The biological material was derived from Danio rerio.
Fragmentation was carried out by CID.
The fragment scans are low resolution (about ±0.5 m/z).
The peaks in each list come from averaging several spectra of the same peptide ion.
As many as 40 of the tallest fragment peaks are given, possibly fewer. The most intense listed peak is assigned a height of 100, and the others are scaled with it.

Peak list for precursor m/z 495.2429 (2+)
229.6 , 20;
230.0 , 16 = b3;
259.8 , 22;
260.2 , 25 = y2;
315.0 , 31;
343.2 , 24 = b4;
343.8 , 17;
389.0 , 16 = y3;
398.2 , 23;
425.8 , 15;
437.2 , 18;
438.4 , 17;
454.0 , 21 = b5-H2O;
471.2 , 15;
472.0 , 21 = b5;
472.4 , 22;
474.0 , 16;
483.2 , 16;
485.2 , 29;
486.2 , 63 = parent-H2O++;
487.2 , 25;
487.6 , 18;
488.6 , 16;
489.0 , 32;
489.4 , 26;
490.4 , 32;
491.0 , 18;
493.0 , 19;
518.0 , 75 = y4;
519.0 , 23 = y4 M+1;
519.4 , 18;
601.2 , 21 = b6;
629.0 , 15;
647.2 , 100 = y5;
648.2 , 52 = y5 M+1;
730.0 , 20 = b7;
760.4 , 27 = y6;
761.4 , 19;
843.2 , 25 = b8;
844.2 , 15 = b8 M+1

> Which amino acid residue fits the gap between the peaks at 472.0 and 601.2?
Observed 129.2, residue mass 129.0, matched to glutamate (E).

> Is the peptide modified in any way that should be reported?
Negative.

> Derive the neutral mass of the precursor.
The calculation (m/z − 1.00728) × 2 returns 988.471 Da.

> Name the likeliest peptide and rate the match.
GGDLEEELK
Estimated confidence: 0.99
Alternative assignments: none close

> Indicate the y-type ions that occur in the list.
y2, y3, y4, y5 and y6.

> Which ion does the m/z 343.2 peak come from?
The m/z 343.2 peak is b4, meaning the first 4 residues (GGDL), charge 1+.